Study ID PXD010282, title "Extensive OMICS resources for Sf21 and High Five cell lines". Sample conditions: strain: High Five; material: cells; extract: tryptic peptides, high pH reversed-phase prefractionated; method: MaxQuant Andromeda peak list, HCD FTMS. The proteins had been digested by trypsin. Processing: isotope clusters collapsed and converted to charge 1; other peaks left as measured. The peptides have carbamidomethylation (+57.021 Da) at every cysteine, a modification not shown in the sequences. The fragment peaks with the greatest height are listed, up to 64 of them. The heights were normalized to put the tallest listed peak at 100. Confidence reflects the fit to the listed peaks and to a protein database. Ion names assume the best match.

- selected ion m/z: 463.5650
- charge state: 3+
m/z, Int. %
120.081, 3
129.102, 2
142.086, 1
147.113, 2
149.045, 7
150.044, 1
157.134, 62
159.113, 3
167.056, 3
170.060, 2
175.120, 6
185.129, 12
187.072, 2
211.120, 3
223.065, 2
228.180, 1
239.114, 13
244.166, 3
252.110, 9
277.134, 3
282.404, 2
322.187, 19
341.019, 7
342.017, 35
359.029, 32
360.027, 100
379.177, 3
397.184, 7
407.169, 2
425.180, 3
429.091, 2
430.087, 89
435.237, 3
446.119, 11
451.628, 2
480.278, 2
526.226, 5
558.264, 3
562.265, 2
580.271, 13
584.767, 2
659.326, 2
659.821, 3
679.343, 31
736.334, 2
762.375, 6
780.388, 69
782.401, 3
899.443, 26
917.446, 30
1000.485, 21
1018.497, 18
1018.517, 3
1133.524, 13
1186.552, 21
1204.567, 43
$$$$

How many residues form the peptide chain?
Its length is 12 residues.

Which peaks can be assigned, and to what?
y6 at 780.388 | a2 at 157.134 | y10 at 1204.567 | y5 at 679.343 | y7 at 917.446 | y7-H2O at 899.443 | y8-H2O at 1000.485 | y10-H2O at 1186.552 | y2 at 322.187 | y8 at 1018.497 | y9 at 1133.524 | y4 at 580.271 | int TH at 239.114 | b2 at 185.129 | y6-H2O at 762.375 | y1 at 175.120 | int ADTH at 425.180 | y9-H2O++ at 558.264 | Imm-F at 120.081 | int TH-CO at 211.120 | y11++ at 659.326 | int AD at 187.072 | y4-H2O at 562.265

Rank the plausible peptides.
ALADTHTVEEFR
Certainty: confident